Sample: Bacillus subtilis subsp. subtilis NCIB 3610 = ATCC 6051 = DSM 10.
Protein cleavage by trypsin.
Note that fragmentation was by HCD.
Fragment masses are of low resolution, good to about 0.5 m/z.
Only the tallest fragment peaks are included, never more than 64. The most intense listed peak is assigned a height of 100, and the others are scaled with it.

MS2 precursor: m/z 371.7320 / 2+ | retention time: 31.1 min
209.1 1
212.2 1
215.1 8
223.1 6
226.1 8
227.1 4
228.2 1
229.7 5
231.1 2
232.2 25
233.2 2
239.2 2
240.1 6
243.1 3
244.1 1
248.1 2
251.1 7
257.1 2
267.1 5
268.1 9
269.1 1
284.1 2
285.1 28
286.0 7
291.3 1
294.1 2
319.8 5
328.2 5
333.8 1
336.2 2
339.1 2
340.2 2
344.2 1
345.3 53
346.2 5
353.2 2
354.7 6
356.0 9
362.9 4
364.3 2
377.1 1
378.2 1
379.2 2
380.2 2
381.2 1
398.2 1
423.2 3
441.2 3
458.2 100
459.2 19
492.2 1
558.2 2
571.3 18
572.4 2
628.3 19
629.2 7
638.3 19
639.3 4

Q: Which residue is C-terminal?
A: Arginine, symbol R.

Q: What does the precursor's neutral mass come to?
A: 741.449 Da, the result of (m/z minus 1.00728) times 2.

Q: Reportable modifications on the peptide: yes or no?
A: No, nothing to report.

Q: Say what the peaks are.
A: 232.2 y2 +GR, 345.3 y3 +I, 458.2 y4 +L, 571.3 y5 +L, 628.3 y6 +G, 285.1 b3 +NGL, 215.1 y2-NH3, 328.2 y3-NH3, 441.2 y4-NH3, 267.1 b3-H2O, 268.1 b3-NH3, 257.1 a3, 459.2 y4+i, 572.4 y5+i, 629.2 y6+i

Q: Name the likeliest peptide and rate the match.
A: NGLLIGR, 99%

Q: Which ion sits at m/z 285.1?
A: At m/z 285.1: b3, corresponding to the first 3 residues (NGL), charge 1+.